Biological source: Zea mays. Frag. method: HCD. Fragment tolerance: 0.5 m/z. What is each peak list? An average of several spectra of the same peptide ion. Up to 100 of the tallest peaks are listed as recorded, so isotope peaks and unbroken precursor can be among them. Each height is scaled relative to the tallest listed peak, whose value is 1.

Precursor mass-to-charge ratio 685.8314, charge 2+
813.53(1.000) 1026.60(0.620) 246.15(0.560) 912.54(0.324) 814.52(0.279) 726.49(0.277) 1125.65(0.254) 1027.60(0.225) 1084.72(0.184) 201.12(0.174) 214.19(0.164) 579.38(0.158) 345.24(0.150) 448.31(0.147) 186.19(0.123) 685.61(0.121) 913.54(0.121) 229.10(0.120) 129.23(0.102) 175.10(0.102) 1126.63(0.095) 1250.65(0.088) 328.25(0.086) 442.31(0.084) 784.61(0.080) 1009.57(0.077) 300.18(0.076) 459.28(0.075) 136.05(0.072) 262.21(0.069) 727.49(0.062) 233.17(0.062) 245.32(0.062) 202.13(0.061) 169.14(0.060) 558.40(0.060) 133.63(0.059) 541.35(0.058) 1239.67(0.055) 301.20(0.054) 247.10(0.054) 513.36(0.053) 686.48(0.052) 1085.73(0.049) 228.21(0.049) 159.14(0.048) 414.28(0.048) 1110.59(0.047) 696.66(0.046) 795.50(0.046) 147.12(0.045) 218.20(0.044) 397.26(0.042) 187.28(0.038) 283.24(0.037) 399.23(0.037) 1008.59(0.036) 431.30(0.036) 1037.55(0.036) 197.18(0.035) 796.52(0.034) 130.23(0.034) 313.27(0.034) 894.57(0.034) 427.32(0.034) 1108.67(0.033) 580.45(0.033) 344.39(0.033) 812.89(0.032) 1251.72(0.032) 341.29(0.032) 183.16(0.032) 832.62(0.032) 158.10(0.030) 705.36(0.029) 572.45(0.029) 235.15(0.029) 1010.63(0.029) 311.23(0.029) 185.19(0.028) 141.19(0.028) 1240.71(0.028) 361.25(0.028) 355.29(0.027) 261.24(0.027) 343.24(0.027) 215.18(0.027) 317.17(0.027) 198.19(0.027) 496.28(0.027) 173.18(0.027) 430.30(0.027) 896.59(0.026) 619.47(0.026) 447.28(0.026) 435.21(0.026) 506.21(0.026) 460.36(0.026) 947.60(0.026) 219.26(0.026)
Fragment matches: {"175.10": "y1", "262.21": "y2", "361.25": "y3", "448.31": "y4", "579.38": "y5", "726.49": "y6", "813.53": "y7", "912.54": "y8", "1026.60": "y9", "1125.65": "y10", "1239.67": "y11", "246.15": "b2", "345.24": "b3", "459.28": "b4", "558.40": "b5", "343.24": "y3-H2O", "430.30": "y4-H2O", "795.50": "y7-H2O", "894.57": "y8-H2O", "1008.59": "y9-H2O", "1009.57": "y9-NH3", "1108.67": "y10-NH3", "228.21": "b2-H2O", "229.10": "b2-NH3", "328.25": "b3-NH3", "442.31": "b4-NH3", "541.35": "b5-NH3", "218.20": "a2", "317.17": "a3", "460.36": "b4 isotope", "580.45": "y5 isotope", "727.49": "y6 isotope", "814.52": "y7 isotope", "913.54": "y8 isotope", "1027.60": "y9 isotope", "1126.63": "y10 isotope", "1240.71": "y11 isotope"}
Potential peptides:
1. MNVNVSFMSVSR [99%]
Formula: C57H95N17O18S2; Calculated mass: 1369.6482 Da; Share of listed intensity explained: 64%; Bonds covered: 11 of 11; Residues whose order the peaks leave open: none